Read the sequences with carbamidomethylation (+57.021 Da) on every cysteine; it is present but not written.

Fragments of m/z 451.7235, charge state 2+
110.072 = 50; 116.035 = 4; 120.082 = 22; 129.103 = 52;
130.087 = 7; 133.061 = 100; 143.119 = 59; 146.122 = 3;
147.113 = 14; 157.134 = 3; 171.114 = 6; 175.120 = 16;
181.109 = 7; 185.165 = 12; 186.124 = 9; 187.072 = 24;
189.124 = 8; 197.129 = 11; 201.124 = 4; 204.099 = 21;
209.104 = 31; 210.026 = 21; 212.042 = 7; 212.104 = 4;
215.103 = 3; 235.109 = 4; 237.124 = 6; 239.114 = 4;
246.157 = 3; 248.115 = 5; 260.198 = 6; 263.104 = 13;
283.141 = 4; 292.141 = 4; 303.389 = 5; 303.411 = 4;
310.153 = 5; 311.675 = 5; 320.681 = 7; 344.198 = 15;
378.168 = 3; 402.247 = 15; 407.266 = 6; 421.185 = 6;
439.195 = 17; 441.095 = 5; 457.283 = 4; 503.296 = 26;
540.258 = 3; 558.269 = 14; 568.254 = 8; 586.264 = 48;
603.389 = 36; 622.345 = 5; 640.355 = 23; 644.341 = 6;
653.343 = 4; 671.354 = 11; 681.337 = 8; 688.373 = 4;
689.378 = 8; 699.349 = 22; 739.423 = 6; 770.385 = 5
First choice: HATEFLAN (confidence 99%)
Molecular formula: C40H59N11O13; Calculated mass: 901.4294 Da; Intensity explained: 47%; Protein match: Glycerol-3-phosphate dehydrogenase (Gpo1, Q7K569); Location: 589-596; Observed mass: 901.432 Da; Cleavage: one end was not made by the enzyme
Peaks accounted for:
110.072 = 50 [immonium H]; 116.035 = 4 [y(1)-NH3]; 120.082 = 22 [immonium F]; 129.103 = 52 [?];
130.087 = 7 [?]; 133.061 = 100 [y(1)]; 143.119 = 59 [?]; 146.122 = 3 [?];
147.113 = 14 [?]; 157.134 = 3 [?]; 171.114 = 6 [?]; 175.120 = 16 [?];
181.109 = 7 [a(2)]; 185.165 = 12 [?]; 186.124 = 9 [?]; 187.072 = 24 [y(2)-NH3];
189.124 = 8 [?]; 197.129 = 11 [?]; 201.124 = 4 [?]; 204.099 = 21 [y(2)];
209.104 = 31 [b(2)]; 210.026 = 21 [?]; 212.042 = 7 [?]; 212.104 = 4 [?];
215.103 = 3 [?]; 235.109 = 4 [?]; 237.124 = 6 [?]; 239.114 = 4 [?];
246.157 = 3 [?]; 248.115 = 5 [?]; 260.198 = 6 [?]; 263.104 = 13 [?];
283.141 = 4 [?]; 292.141 = 4 [b(3)-H2O]; 303.389 = 5 [?]; 303.411 = 4 [?];
310.153 = 5 [b(3)]; 311.675 = 5 [?]; 320.681 = 7 [?]; 344.198 = 15 [?];
378.168 = 3 [int(TEF)]; 402.247 = 15 [?]; 407.266 = 6 [?]; 421.185 = 6 [b(4)-H2O];
439.195 = 17 [b(4)]; 441.095 = 5 [?]; 457.283 = 4 [?]; 503.296 = 26 [?];
540.258 = 3 [?]; 558.269 = 14 [a(5)]; 568.254 = 8 [b(5)-H2O]; 586.264 = 48 [b(5)];
603.389 = 36 [?]; 622.345 = 5 [?]; 640.355 = 23 [?]; 644.341 = 6 [?];
653.343 = 4 [?]; 671.354 = 11 [a(6)]; 681.337 = 8 [b(6)-H2O]; 688.373 = 4 [?];
689.378 = 8 [?]; 699.349 = 22 [b(6)]; 739.423 = 6 [?]; 770.385 = 5 [b(7)]

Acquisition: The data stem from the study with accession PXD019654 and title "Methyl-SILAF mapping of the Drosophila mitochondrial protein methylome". Organism of origin: Drosophila melanogaster. Digestion was done with trypsin. Spectra were acquired by HCD fragmentation.